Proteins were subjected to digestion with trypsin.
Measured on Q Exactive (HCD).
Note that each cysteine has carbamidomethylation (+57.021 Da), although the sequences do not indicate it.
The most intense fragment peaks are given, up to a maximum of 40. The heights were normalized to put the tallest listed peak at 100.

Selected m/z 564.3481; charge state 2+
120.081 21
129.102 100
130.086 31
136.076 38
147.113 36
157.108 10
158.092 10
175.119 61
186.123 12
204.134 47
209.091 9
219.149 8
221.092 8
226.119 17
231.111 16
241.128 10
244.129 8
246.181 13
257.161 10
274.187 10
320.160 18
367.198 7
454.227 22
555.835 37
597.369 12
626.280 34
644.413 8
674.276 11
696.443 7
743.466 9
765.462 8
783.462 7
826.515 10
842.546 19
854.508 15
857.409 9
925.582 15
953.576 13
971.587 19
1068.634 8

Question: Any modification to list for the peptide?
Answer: Modifications to report: none.

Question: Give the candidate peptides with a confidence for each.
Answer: REVVIVSAVR
Estimated confidence: confident

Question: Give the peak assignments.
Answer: y1-H2O (157.108), y1-NH3 (158.092), y1 (175.119), y2-NH3 (257.161), y2 (274.187), parent-NH3^2+ (555.835), b5 (597.369), y6 (644.413), b6 (696.443), b7-H2O (765.462), b7 (783.462), a8 (826.515), y8 (842.546), b8 (854.508), a9 (925.582), b9 (953.576), y9 (971.587)

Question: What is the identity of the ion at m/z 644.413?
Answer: m/z 644.413 represents y6, namely the last 6 residues (IVSAVR), charge 1+.

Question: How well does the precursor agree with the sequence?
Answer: The calculated m/z comes out at 564.3484, for an error of -0.5 ppm.

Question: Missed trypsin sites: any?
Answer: 1 found, after R1.